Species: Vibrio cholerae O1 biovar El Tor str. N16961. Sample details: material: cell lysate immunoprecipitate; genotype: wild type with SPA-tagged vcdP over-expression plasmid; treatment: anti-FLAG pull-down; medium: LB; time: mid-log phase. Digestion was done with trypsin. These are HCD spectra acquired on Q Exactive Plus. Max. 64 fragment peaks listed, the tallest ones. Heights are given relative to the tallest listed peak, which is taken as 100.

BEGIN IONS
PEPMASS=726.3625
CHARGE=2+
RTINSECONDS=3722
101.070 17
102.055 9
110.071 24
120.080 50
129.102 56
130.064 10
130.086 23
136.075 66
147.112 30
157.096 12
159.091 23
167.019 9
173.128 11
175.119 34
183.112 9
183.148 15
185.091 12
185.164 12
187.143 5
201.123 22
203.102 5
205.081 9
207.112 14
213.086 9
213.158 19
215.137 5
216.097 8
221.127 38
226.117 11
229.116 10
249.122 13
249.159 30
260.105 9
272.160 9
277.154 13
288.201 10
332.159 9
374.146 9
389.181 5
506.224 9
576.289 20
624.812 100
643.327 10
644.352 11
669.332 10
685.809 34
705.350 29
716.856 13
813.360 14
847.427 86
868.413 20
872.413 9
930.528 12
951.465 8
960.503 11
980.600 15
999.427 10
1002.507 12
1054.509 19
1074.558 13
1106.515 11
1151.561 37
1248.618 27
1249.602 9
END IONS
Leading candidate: VGGDYLPTPDVYR
Probability: 0.90
Modified residues: none | Calculated mass: 1450.7092 Da | Matched intensity: 21% | Bond coverage: 4 of 12 | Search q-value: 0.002 | Protein: Thymidine phosphorylase (deoA, Q9KPL8) | Residues: 429-441 | Neutral mass: 1450.710 Da | Order not shown by the fragments: V1-G2, G3-Y5, P7-Y12
Assignments: 129.102 -> a2 | 136.075 -> Y immonium | 157.096 -> b2 | 175.119 -> y1 | 847.427 -> y7 | 960.503 -> y8